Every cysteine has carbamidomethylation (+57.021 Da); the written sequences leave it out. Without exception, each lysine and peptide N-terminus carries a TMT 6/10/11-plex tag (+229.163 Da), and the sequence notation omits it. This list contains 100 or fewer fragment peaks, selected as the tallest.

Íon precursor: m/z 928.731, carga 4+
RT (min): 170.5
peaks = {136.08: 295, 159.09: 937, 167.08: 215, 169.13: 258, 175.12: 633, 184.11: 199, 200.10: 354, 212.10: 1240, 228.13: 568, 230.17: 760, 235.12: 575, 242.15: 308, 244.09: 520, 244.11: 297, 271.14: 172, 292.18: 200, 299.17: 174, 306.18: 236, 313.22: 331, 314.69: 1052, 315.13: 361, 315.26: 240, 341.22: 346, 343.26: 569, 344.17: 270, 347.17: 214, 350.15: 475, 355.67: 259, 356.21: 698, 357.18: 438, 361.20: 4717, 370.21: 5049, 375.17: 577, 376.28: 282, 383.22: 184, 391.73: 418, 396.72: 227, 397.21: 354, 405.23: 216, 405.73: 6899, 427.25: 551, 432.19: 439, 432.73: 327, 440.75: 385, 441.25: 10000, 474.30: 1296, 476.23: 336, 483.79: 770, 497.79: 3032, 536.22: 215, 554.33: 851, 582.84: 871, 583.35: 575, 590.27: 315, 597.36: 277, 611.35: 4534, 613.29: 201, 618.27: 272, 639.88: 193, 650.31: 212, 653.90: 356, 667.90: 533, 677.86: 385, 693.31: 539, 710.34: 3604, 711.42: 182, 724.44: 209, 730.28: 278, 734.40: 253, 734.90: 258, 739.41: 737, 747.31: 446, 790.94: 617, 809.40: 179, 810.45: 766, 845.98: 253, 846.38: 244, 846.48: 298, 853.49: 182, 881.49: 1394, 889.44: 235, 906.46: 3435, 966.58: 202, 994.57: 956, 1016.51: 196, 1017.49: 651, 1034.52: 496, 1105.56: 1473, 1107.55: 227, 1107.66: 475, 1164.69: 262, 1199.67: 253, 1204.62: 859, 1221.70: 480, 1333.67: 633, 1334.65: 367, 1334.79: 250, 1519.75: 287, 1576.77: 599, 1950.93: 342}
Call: LMHQAALLGGLIQDAPNYGWEVAQPVPHDWR
Confidence: 99%
Modified residues: only the fixed ones; Chemical formula: C167[13C]4H256N45[15N]O45S; Calculated mass: 3710.8983 Da; Share of listed intensity explained: 87%; Bonds covered: 26 of 30; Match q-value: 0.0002; From protein: Thioredoxin reductase 2, mitochondrial (TXNRD2, Q9NNW7); Measured neutral mass: 3710.895 Da; Stretches of unproven order: Q13-D14, P16-Y18, P25-V26
Fragment ions: b_6(2+) (441.25); b_5(2+) (405.73); b_4(2+) (370.21); y_2 (361.20); b_3 (611.35); y_5 (710.34); y_7 (906.46); b_7(2+) (497.79); y_9 (1105.56); b_6 (881.49); b_2 (474.30); internal PN (212.10); b_7 (994.57); imm. W (159.09); b_9(2+) (582.84); y_10 (1204.62); b_8(2+) (554.33); b_5 (810.45); whole tag (230.17); b_4 (739.41); y_8-NH3 (1017.49); y_1 (175.12); y_11 (1333.67); y_13 (1576.77); internal PNY (375.17); internal PH (235.12); b_1 (343.26); internal LGG (228.13); y_5-NH3 (693.31); b_11(2+) (667.90); internal QD (244.09); y_8 (1034.52); b_10 (1221.70); internal PHD (350.15); b_8 (1107.66); internal PNYGWE (747.31); internal PNYG (432.19); internal IQD (357.18); internal QDA (315.13); b_5-NH3(2+) (397.21); internal QA (200.10); internal LLGG (341.22); y_16 (1950.93); y_3 (476.23); b_6-NH3(2+) (432.73); internal IQ (242.15); b_14(2+)+i (846.48); internal GW (244.11); imm. Y (136.08); y_12 (1519.75); internal PNYGW (618.27); y_2-NH3 (344.17); b_9 (1164.69); y_5(2+) (355.67); b_14(2+) (845.98); b_11 (1334.79); a_1 (315.26); b_3(2+) (306.18); y_7-NH3 (889.44); b_5-H2O(2+) (396.72); internal YGWE (536.22); b_12(2+) (724.44); a_7 (966.58); y_4 (613.29); internal PN-CO (184.11); y_8-H2O (1016.51); a_4 (711.42); a_6 (853.49); internal VAQ (299.17); internal QAA (271.14)

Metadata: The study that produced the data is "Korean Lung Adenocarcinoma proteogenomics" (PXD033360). The biological source of the sample is Homo sapiens. The peptides come from proteins digested with trypsin. The spectra come from Q Exactive, and fragmentation was by HCD.